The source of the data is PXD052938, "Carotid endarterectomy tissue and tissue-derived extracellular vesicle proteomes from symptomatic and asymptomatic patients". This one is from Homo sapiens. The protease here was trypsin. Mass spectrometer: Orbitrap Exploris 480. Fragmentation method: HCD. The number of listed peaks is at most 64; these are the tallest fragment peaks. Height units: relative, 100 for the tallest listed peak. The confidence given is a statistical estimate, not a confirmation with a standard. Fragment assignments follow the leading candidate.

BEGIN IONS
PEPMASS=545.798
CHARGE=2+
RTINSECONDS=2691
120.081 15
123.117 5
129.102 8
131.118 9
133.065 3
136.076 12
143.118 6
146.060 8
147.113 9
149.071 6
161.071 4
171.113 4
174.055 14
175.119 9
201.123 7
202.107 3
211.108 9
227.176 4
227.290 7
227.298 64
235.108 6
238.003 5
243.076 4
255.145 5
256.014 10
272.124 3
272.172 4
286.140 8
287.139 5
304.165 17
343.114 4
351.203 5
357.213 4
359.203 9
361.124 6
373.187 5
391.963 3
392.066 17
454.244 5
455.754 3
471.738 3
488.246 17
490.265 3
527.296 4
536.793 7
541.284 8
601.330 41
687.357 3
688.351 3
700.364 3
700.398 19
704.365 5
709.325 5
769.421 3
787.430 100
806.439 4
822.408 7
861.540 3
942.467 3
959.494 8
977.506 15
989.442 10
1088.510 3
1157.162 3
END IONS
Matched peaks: 175.119 y1 +R | 272.172 y2 +P | 359.203 y3 +S | 488.246 y4 +E | 601.330 y5 +L | 700.398 y6 +V | 787.430 y7 +S | 977.506 y8 +W[Trp->Kynurenin] | 304.165 b2 +IW[Trp->Kynurenin] | 490.265 b4 +SV | 255.145 y2-NH3 | 769.421 y7-H2O | 959.494 y8-H2O | 373.187 b3-H2O | 536.793 precursor-H2O++
Proposed peptide: IW[Trp->Kynurenin]SVLESPR
Posterior probability: 90%
Could also be: -
Mods: oxidation to kynurenine on W2; Calculated mass: 1089.5819 Da; Share of listed intensity explained: 43%; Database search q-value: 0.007; Protein match: MAM domain-containing protein 2 (MAMDC2, Q7Z304); Position in protein: 443-451; Organism: Homo sapiens; Observed mass: 1089.581 Da; Residues whose order the peaks leave open: none